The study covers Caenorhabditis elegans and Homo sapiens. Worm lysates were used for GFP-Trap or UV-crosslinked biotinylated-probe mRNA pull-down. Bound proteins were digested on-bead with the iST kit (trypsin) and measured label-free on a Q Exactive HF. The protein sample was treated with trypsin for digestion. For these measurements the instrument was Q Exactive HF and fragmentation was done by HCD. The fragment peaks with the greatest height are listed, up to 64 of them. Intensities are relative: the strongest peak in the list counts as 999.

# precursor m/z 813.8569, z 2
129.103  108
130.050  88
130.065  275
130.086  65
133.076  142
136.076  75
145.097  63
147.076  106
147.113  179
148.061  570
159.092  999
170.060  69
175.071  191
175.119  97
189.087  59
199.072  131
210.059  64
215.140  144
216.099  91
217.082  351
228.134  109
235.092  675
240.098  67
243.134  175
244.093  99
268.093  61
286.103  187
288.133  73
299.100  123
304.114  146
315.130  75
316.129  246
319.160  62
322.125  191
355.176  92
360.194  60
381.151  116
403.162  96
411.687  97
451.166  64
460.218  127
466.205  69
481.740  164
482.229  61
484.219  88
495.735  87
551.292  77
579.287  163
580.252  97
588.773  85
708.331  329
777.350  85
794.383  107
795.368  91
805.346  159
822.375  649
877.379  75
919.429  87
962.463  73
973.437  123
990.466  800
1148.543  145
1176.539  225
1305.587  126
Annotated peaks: 148.061 (y1 +E), 235.092 (y2 +S), 322.125 (y3 +S), 451.166 (y4 +E), 243.134 (b2 +IE), 579.287 (b5 +AQH), 708.331 (b6 +E), 822.375 (b7 +N), 411.687 (b7(2+)), 919.429 (b8 +P), 460.218 (b8(2+)), 990.466 (b9 +A), 495.735 (b9(2+)), 1176.539 (b10 +W), 588.773 (b10(2+)), 1305.587 (b11 +E), 130.050 (y1-H2O), 217.082 (y2-H2O), 304.114 (y3-H2O), 973.437 (b9-NH3), 215.140 (a2), 551.292 (a5), 794.383 (a7), 962.463 (a9), 1148.543 (a10), 147.076 (internal SS-CO), 175.071 (internal SS), 216.099 (internal EN-CO), 244.093 (internal EN), 288.133 (internal WE-CO), 316.129 (internal WE), 355.176 (internal PAW), 381.151 (internal HEN), 403.162 (internal WES), 466.205 (internal EAQH), 484.219 (internal PAWE), 159.092 (Imm-W)
Candidate: IEAQHENPAWESSE 0.99
Modifications: none | Monoisotopic mass: 1625.6958 Da | Precursor error: +2.1 ppm | Intensity explained: 74% | Bonds covered: 10 of 13 | Organism: Caenorhabditis elegans | Neutral mass: 1625.699 Da | Stretches of unproven order: I1-E2, A3-H5